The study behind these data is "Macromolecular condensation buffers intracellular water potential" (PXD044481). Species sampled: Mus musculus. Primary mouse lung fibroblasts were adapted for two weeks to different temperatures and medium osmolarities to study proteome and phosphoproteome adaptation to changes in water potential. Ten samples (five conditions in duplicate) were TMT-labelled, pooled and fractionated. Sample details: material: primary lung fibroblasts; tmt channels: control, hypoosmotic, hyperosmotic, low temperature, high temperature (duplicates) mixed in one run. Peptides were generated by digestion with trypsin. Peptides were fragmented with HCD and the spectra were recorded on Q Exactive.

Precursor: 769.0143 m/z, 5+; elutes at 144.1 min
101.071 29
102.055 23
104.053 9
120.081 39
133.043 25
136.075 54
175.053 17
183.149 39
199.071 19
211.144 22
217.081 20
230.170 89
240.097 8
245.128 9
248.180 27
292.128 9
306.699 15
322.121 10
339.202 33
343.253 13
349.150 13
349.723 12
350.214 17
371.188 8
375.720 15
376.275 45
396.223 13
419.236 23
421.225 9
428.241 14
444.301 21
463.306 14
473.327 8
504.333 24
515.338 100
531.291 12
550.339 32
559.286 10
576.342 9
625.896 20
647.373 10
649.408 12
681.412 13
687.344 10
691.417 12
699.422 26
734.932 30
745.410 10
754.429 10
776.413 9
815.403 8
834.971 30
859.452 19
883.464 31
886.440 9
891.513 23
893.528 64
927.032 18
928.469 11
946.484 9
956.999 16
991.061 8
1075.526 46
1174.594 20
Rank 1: [TMT6plex]-LTAPSC[Carbamidomethyl]SEVPLQGYQQALEASMK[TMT6plex]PFVSSK[TMT6plex]
Estimated confidence: 0.99
Modifications: a TMT 6/10/11-plex tag on the N-terminus, carbamidomethylation on C6, a TMT 6/10/11-plex tag on K23 and a TMT 6/10/11-plex tag on K29
Molecular formula: C162[13C]12H281N38[15N]3O51S2
Monoisotopic mass: 3840.0410 Da
Mass error: -1.5 ppm
Bond coverage: 20 of 28
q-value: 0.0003
Protein match: Enoyl-[acyl-carrier-protein] reductase, mitochondrial (Mecr, Q9DCS3)
Protein positions: 340-368
Order not fixed by the main ion series: P4-S5, P10-Q15, E19-A20, P24-F25
Fragment matches:
101.071 29 immonium Q
102.055 23 immonium E
104.053 9 immonium M
120.081 39 immonium F
133.043 25 immonium C(cam)
136.075 54 immonium Y
175.053 17 ?
183.149 39 int PL-CO
199.071 19 int SE-H2O
211.144 22 int PL
217.081 20 int SE
230.170 89 intact tag
240.097 8 ?
245.128 9 int PF
248.180 27 ?
292.128 9 int YQ
306.699 15 ?
322.121 10 ?
339.202 33 int PLQ
343.253 13 b1
349.150 13 int QGY
349.723 12 ?
350.214 17 ?
371.188 8 ?
375.720 15 ?
376.275 45 y1
396.223 13 int PLQG
419.236 23 ?
421.225 9 ?
428.241 14 ?
444.301 21 b2
463.306 14 y2
473.327 8 ?
504.333 24 ?
515.338 100 b3
531.291 12 ?
550.339 32 y3
559.286 10 int PLQGY
576.342 9 ?
625.896 20 y7++
647.373 10 int ASMK[TMT6plex]
649.408 12 y4
681.412 13 b5-H2O
687.344 10 int PLQGYQ
691.417 12 y8++
699.422 26 b5
734.932 30 y9++
745.410 10 ?
754.429 10 ?
776.413 9 ?
815.403 8 ?
834.971 30 y11++
859.452 19 b6
883.464 31 ?
886.440 9 ?
891.513 23 y12++
893.528 64 y6
927.032 18 y13++
928.469 11 b7-H2O
946.484 9 b7
956.999 16 ?
991.061 8 y14++
1075.526 46 b8
1174.594 20 b9